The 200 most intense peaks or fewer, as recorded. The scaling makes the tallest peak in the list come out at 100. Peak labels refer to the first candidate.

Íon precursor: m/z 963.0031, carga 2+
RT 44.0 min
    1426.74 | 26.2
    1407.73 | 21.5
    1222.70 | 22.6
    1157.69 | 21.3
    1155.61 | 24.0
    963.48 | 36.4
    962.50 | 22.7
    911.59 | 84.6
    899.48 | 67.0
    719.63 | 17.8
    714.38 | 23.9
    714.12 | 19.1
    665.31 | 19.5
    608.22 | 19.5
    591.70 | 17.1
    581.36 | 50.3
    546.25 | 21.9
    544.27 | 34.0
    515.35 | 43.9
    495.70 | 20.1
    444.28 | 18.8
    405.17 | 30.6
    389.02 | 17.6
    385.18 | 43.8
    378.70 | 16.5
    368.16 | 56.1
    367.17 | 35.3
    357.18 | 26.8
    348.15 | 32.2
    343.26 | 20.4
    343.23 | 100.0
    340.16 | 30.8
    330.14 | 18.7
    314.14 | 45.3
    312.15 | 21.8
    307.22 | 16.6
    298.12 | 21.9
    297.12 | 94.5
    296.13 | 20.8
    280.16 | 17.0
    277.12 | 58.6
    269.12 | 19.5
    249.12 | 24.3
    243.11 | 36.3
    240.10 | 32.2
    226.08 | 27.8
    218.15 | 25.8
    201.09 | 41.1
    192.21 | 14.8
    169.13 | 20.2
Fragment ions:
218.15: y(2)
515.35: y(5)
911.59: y(9)
201.09: b(2)
348.15: b(3)
1157.69: y(11)-CH4SO
330.14: b(3)-H2O
Ranking:
- EAFEQVYM[Oxidation]PSLVALIAK	0.90
Modifications: oxidation on M8 | Theoretical neutral mass: 1924.0016 Da | Error: -5.2 ppm | Share of listed intensity explained: 17% | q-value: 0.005 | From protein: Adenylosuccinate lyase (Fjoh_5015, A5F9V7) | Species: Flavobacterium johnsoniae | Residues the ladder does not order: E1-A2, E4-M8, P9-V12, A13-I15, A16-K17
Apparently also in the isolation window: QNAAIGTIFTDSIFTPVK (2+), giving b(2) 243.11, b(3) 314.14, y(3) 343.23, b(4) 385.18, y(4) 444.28

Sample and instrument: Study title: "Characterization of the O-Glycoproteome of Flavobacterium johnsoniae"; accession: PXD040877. Organism of origin: Flavobacterium johnsoniae UW101. The sample: strain: UW101; material: soluble fraction; extract: SDS-PAGE gel bands, trypsin digest. Enzyme: trypsin. Instrument = Orbitrap Fusion Lumos.